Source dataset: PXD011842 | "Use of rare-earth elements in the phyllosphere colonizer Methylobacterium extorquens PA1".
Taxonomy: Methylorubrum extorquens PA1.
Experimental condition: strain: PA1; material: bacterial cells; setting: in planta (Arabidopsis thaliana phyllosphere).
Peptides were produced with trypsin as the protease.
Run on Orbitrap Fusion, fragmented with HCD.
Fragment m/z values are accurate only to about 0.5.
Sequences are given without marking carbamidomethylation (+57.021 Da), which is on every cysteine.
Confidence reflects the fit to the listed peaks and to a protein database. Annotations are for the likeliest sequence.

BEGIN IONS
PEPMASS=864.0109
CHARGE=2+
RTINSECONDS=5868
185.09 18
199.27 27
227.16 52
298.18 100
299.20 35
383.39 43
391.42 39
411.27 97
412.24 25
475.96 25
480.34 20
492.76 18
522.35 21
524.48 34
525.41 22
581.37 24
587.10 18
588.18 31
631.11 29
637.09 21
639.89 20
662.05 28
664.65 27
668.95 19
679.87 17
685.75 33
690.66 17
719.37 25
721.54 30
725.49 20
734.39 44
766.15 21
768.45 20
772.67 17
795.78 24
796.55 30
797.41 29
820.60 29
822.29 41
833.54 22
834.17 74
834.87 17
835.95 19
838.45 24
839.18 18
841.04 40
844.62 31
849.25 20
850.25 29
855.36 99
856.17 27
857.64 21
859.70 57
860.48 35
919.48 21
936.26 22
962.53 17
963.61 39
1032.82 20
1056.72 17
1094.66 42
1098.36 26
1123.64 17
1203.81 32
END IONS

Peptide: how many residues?
16 residues long.

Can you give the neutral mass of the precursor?
From (m/z − 1.00728) × 2 we get 1726.007 Da.

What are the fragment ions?
391.42 (y3 +PFK), 734.39 (y7), 833.54 (y8 +V), 962.53 (y9 +E), 1203.81 (y11 +LQ), 227.16 (b2 +LI), 298.18 (b3 +A), 411.27 (b4 +L), 524.48 (b5 +I), 199.27 (a2), 855.36 (parent-H2O 2+), 412.24 (b4 13C)

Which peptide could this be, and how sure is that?
#1 LIALILQEVGQSAPFK [99%]

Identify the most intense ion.
What appears at m/z 298.18 is b3, namely the first 3 residues (LIA), charge 1+.

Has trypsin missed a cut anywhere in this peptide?
Missed sites: 0.

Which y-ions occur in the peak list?
y3, y7, y8, y9 and y11.

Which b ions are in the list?
b2, b3, b4 and b5.